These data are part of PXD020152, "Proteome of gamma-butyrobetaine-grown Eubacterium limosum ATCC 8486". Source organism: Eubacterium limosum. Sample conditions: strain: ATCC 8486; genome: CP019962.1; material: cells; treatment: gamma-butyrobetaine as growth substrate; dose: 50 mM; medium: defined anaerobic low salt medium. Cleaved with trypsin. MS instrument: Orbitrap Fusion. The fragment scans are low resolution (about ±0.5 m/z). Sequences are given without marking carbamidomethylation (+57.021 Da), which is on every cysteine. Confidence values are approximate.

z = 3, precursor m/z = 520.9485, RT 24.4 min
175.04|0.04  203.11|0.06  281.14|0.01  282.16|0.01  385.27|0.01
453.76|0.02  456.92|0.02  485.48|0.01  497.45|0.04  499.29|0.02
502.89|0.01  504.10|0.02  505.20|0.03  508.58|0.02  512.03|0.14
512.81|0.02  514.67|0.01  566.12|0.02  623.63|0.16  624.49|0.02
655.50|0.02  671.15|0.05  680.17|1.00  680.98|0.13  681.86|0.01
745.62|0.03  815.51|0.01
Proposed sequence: AMIDDAEEKGLLKK (good, 90%)
PTMs: none | Theoretical neutral mass: 1559.8229 Da | Mass error: +0.5 ppm | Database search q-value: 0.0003 | Order not fixed by the main ion series: D5-E7, E8-K14
Peak identities:
y7 815.51
y10²⁺ 566.12
y11²⁺ 623.63
y12²⁺ 680.17
y12³⁺ 453.76
y13²⁺ 745.62
y13³⁺ 497.45
b2 203.11
y9-H2O²⁺ 499.29
a2 175.04